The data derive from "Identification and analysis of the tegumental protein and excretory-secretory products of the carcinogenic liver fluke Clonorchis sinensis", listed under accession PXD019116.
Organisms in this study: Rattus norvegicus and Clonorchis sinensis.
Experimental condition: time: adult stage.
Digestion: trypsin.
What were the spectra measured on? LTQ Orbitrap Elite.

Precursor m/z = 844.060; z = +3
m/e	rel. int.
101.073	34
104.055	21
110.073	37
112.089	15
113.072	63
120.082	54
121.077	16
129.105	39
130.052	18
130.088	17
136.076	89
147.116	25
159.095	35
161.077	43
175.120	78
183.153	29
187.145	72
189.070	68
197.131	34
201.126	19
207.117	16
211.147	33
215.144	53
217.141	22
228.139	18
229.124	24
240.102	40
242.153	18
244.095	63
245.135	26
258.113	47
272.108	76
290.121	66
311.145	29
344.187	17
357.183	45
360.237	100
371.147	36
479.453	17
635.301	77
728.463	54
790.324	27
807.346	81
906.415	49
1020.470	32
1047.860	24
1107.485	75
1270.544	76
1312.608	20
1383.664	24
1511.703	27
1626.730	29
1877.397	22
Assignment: GMTLEQMIDQLYSNVGDC[Carbamidomethyl]DKGR [99%]
Modified residues: carbamidomethylation on C18 | Elemental formula: C103H168N30O38S3 | Calculated mass: 2529.1298 Da | Matched intensity: 56% | Bonds covered: 12 of 21 | Measured neutral mass: 2529.158 Da | Order not shown by the fragments: G1-M2, L4-I8, Q10-L11, G16-D17, C18-D19, K20-G21
Annotated peaks:
101.073 imm. Q
104.055 imm. M
112.089 imm. R-NH3
136.076 imm. Y
161.077 a(2)
175.120 y(1)
189.070 b(2)
217.141 MI-CO internal
242.153 QL internal
244.095 DQ internal
245.135 MI internal
272.108 b(3)-H2O
290.121 b(3)
344.187 TLE internal
360.237 y(3)
635.301 y(5)
790.324 y(7)-NH3
807.346 y(7)
906.415 y(8)
1020.470 y(9)
1107.485 y(10)
1270.544 y(11)
1511.703 y(13)
1626.730 y(14)